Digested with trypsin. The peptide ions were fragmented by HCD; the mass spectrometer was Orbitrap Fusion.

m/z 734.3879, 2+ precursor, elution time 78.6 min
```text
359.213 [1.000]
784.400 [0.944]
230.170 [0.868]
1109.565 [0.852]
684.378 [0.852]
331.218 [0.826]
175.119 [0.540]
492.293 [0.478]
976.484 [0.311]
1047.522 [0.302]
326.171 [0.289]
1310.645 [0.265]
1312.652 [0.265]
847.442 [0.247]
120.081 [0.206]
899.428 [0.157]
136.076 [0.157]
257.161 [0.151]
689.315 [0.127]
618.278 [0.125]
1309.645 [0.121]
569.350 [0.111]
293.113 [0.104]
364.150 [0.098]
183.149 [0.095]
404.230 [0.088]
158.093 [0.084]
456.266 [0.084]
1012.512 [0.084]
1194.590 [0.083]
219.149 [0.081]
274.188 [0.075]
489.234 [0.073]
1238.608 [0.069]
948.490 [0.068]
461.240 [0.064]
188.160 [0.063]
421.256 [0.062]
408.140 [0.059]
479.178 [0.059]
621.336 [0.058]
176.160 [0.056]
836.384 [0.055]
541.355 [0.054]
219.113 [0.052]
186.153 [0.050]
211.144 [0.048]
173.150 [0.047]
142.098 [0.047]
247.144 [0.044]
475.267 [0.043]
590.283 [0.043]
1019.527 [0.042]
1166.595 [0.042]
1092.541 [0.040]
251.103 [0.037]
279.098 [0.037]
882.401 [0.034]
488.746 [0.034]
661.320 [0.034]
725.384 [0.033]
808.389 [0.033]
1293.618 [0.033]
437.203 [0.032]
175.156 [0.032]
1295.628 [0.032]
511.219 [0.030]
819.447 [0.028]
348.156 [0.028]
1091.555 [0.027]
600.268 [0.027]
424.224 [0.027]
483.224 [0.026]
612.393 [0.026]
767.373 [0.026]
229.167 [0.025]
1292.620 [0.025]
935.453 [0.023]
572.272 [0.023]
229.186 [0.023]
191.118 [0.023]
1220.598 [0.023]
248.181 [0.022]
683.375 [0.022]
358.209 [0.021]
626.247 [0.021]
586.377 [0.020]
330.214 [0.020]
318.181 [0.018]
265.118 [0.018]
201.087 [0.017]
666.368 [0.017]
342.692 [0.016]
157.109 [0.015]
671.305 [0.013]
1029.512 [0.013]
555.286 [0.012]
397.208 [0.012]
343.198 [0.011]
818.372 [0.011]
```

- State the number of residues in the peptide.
  Length: 10 residues.

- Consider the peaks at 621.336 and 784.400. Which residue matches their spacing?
  Taking the difference yields 163.064, in agreement with tyrosine (Y), residue mass 163.063.

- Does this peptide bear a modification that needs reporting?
  Yes. Modification list: a TMT 6/10/11-plex tag on the N-terminus.

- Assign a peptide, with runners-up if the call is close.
  (+229.16)-EPLDYEAFVR
Conf.: very strong
Could also be: none

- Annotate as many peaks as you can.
  120.081  F immonium
136.076  Y immonium
157.109  y_1-18
158.093  y_1-17
175.119  y_1
183.149  internal-PL-28
191.118  internal-AF-28
201.087  internal-EA
211.144  internal-PL
219.113  internal-AF
219.149  internal-FV-28
230.170  tag ion
247.144  internal-FV
251.103  internal-DY-28
257.161  y_2-17
265.118  internal-YE-28
274.188  y_2
279.098  internal-DY
293.113  internal-YE
318.181  internal-AFV
326.171  internal-PLD
331.218  a_1
348.156  internal-EAF
359.213  b_1
364.150  internal-YEA
404.230  y_3-17
408.140  internal-DYE
421.256  y_3
456.266  b_2
475.267  y_4-17
479.178  internal-DYEA
489.234  internal-PLDY
492.293  y_4
511.219  internal-YEAF
541.355  a_3
555.286  y_9^2
569.350  b_3
618.278  internal-PLDYE
621.336  y_5
666.368  b_4-18
684.378  b_4
689.315  internal-PLDYEA
725.384  p-18^2
767.373  y_6-17
784.400  y_6
819.447  a_5
847.442  b_5
882.401  y_7-17
899.428  y_7
948.490  a_6
976.484  b_6
1012.512  y_8
1019.527  a_7
1029.512  b_7-18
1047.522  b_7
1091.555  y_9-18
1092.541  y_9-17
1109.565  y_9
1166.595  a_8
1194.590  b_8

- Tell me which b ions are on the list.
  b1, b2, b3, b4, b5, b6, b7 and b8.

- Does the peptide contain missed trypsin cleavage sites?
  No missed cleavages.

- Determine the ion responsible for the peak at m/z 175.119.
  m/z 175.119 is assigned as y_1, that is, the last residue (R), charge 1+.

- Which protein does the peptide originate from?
  MIP03207p (CT39356, Q9VG88), residues 131 to 140 (not unique: other genes encoding it, 2).